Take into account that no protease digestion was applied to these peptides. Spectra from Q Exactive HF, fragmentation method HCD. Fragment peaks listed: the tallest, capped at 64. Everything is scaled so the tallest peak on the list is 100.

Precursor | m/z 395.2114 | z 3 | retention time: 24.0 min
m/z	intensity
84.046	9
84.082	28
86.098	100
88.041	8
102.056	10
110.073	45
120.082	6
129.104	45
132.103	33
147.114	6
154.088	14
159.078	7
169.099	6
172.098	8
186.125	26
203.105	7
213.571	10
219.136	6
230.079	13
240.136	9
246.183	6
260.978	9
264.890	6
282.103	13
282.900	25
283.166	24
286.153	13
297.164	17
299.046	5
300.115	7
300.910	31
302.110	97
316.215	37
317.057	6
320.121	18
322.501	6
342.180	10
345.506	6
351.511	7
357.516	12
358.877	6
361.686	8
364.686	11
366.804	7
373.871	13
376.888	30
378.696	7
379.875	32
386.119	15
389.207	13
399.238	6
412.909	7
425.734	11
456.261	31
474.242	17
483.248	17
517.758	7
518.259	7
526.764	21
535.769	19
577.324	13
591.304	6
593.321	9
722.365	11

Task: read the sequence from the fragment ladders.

Charge 3+ and m/z 395.2114 put the neutral mass of the precursor at 1182.612 Da.

y series read C-terminus first; origin at water plus a proton (19.018):
y1 132.103: +113.085 = L/I
y2 219.136: +87.033 = S
y(n) 591.304: +372.168 = a gap consistent with W + W
Taking the last y ion from MH+ leaves 592.32 = a stretch that the mass alone does not identify

The b ladder begins at 1.007 (a proton) and is read from the N-terminus:
b2 286.153: +285.146 = a gap (could be E + R, or V + W, in either order)
b3 399.238: +113.085 = L/I
b4 456.261: +57.023 = G
b5 593.321: +137.060 = H
b6 722.365: +129.044 = E

Between the cleavages of b 722.365 and y 219.136, by the precursor mass: 243.13 = a gap (could be D + K, or R + S, in either order)

These steps get as far as <285.146>LGHE<243.13>SL, leaving the gaps open. Mass does not tell L from I, so L stands for either.

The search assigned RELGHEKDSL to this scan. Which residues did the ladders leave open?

285.146: RE, 285.144 by calculation
243.13: KD, 243.122 by calculation
Whole peptide: calculated 1182.599 Da, measured 1182.612.

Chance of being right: 99%
Matched peaks:
84.046,Imm-E-H2O
84.082,Imm-K-NH3
86.098,Imm-L/I
88.041,Imm-D
102.056,Imm-E
110.073,Imm-H
132.103,y1
219.136,y2
286.153,b2
297.164,b5 2+
361.686,b6 2+
364.686,y6 2+
389.207,p-H2O 3+
399.238,b3
425.734,b7 2+
456.261,b4
474.242,b8-H2O 2+
483.248,b8 2+
517.758,b9-H2O 2+
518.259,b9-H2O 2+ isotope
526.764,b9 2+
591.304,y5
593.321,b5
722.365,b6